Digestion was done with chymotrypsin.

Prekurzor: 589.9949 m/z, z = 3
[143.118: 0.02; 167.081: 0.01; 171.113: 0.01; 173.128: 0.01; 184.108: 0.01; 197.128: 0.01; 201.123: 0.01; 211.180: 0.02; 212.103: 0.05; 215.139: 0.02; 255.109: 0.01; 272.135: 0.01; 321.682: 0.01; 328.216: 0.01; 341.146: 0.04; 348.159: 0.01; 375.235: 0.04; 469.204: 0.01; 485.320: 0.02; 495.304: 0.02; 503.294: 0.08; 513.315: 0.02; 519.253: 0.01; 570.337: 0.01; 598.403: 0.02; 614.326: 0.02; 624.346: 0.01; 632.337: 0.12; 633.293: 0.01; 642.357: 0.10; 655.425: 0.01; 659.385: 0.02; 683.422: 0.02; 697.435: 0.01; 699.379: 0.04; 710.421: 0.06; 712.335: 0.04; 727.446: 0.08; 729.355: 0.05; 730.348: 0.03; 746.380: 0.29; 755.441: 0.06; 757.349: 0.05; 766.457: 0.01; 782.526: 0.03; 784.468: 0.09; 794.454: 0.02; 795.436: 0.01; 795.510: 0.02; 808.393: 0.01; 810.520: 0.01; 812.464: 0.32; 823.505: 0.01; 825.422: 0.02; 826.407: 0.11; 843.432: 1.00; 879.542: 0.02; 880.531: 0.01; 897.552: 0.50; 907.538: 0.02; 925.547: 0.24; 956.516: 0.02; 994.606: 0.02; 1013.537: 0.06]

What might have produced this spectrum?
DRKIEIGLPNEQSRL
Estimated confidence: confident
Close rivals: -

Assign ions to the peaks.
mz,ion
143.118,int IG-28
171.113,int IG
184.108,int PN-28
212.103,int PN
255.109,b2-17
272.135,b2
321.682,b5^2
341.146,int PNE
375.235,y3
469.204,int PNEQ
485.320,a4
495.304,b4-18
503.294,y4
513.315,b4
614.326,y5-18
624.346,b5-18
632.337,y5
642.357,b5
712.335,int PNEQSR
727.446,a6
729.355,y6-17
746.380,y6
755.441,b6
784.468,a7
794.454,b7-18
795.436,b7-17
812.464,b7
825.422,y7-18
826.407,y7-17
843.432,y7
897.552,a8
907.538,b8-18
925.547,b8
956.516,y8
1013.537,y9

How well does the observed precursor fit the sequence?
Theoretical m/z = 589.9952, thus error = -0.6 ppm.